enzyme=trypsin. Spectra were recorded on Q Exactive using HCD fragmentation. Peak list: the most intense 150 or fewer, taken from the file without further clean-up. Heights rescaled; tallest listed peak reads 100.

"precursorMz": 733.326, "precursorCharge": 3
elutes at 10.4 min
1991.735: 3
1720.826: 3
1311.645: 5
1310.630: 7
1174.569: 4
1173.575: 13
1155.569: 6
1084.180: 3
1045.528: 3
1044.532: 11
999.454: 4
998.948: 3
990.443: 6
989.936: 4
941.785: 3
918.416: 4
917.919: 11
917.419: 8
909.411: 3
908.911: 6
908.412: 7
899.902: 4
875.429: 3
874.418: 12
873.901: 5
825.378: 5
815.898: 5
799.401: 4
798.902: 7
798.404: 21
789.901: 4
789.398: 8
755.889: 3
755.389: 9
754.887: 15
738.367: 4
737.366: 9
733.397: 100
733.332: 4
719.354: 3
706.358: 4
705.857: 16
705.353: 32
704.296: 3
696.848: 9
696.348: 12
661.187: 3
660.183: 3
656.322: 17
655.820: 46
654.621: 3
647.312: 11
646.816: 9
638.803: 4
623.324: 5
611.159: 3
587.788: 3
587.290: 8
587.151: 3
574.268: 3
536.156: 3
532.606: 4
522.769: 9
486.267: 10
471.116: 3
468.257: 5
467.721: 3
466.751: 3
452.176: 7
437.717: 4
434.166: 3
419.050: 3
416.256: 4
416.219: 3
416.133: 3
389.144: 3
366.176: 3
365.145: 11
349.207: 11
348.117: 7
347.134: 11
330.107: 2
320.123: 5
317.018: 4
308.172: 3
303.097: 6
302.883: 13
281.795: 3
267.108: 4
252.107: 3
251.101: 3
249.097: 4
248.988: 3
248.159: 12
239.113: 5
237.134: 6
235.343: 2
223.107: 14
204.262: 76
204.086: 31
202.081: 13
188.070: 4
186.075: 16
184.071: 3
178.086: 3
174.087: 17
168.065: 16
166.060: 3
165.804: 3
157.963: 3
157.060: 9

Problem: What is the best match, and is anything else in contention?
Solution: NSYSC(+47.98)SVVHEGLHNHHTTK, fairly confident

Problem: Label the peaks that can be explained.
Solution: 174.09 a2, 184.07 b2-H2O, 202.08 b2, 223.11 int SY-CO, 237.13 int VH, 239.11 int HT, 248.16 y2, 249.10 int HE-H2O, 251.10 int SY, 252.11 int HN, 267.11 int HE, 308.17 int GLH, 347.13 b3-H2O, 348.12 b3-NH3, 349.21 y3, 365.15 b3, 366.18 int VHE, 434.17 b4-H2O, 437.72 y7²⁺, 452.18 b4, 468.26 y4-H2O, 486.27 y4, 522.77 y9²⁺, 587.29 y10²⁺, 587.79 y10²⁺ M+1, 623.32 y5, 646.82 y11-H2O²⁺, 647.31 y11-NH3²⁺, 655.82 y11²⁺, 656.32 y11²⁺ M+1, 696.35 y12-H2O²⁺, 696.85 y12-H2O²⁺ M+1, 705.35 y12²⁺, 705.86 y12²⁺ M+1, 706.36 y12²⁺ M+2, 719.35 y6-H2O, 737.37 y6, 738.37 y6 M+1, 754.89 y13²⁺, 755.39 y13²⁺ M+1, 755.89 y13²⁺ M+2, 789.40 y14-H2O²⁺, 789.90 y14-H2O²⁺ M+1, 798.40 y14²⁺, 798.90 y14²⁺ M+1, 799.40 y14²⁺ M+2, 873.90 y15²⁺, 874.42 y7, 875.43 y7 M+1, 908.41 y16-H2O²⁺, 908.91 y16-H2O²⁺ M+1, 909.41 y16-H2O²⁺ M+2, 917.42 y16²⁺, 917.92 y16²⁺ M+1, 918.42 y16²⁺ M+2, 989.94 y17-H2O²⁺, 990.44 y17-NH3²⁺, 998.95 y17²⁺, 999.45 y17²⁺ M+1, 1044.53 y9, 1045.53 y9 M+1, 1155.57 y10-H2O, 1173.58 y10, 1174.57 y10 M+1, 1310.63 y11, 1311.65 y11 M+1

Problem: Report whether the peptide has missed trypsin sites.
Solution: There are none.

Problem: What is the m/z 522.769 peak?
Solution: m/z 522.769 is due to y9²⁺, that is, the last 9 residues (GLHNHHTTK), charge 2+.

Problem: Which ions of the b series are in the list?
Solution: b2, b3 and b4.

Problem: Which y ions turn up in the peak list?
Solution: y2, y3, y4, y5, y6, y7, y9, y10, y11, y12, y13, y14, y15, y16 and y17.